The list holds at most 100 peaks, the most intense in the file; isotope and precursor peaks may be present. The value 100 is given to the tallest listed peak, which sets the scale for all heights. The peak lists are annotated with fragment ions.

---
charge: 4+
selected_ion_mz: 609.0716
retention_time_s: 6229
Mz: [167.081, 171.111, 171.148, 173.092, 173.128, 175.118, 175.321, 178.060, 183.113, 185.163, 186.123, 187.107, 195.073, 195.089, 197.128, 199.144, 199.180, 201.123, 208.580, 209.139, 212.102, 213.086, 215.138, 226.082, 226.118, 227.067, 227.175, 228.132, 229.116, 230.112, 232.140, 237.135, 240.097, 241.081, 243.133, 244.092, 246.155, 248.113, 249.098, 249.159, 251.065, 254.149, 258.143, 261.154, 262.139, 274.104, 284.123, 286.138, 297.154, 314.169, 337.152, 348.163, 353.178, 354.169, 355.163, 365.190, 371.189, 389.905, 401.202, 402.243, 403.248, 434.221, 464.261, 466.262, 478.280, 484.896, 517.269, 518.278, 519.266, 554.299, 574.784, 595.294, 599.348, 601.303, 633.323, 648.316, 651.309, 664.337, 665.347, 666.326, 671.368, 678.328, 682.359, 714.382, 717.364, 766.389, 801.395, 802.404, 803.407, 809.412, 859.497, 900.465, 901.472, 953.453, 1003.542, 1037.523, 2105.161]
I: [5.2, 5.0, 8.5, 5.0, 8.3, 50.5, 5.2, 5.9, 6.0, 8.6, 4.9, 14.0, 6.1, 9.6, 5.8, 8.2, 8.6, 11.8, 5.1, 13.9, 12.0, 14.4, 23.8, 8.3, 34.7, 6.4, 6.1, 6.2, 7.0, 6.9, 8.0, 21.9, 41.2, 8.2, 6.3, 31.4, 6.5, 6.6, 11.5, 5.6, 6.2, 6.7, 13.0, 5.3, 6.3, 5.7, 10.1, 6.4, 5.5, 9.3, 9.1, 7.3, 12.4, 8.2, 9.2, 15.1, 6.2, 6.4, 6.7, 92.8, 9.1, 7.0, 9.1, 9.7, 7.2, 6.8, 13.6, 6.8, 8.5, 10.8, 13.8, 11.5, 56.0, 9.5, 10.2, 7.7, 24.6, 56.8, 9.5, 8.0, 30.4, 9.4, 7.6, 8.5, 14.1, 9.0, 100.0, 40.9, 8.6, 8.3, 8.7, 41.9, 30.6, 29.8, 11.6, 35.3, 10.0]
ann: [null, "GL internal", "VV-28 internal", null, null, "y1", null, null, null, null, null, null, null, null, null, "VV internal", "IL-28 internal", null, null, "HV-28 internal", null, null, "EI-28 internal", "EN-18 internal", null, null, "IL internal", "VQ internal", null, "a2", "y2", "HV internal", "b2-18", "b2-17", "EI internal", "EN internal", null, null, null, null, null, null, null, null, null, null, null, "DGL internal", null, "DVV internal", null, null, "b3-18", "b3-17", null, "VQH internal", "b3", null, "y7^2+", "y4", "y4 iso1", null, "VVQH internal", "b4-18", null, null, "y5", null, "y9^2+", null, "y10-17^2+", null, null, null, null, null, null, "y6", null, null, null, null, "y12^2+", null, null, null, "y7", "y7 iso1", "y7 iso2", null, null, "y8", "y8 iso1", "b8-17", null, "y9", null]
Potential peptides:
1. QEILENKDVVVQHVHFDGLGR with an M+1 precursor, 90%
Elemental formula: C107H170N32O33
Cleavages seen: 10 of 20
From protein: Sorting and assembly machinery component 50 homolog (SAMM50, Q9Y512)
Protein's organism: Homo sapiens
Observed mass: 2432.257 Da (M+1 peak)

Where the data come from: The sample was prepared from Homo sapiens. Experimental condition: material: colon mucosa biopsy; clinical group: rheumatoid arthritis, gastrointestinal healthy; method: label-free LC-MS/MS, Q Exactive Plus, positive DDA. The peptides result from digestion with trypsin. Peptides were fragmented with HCD.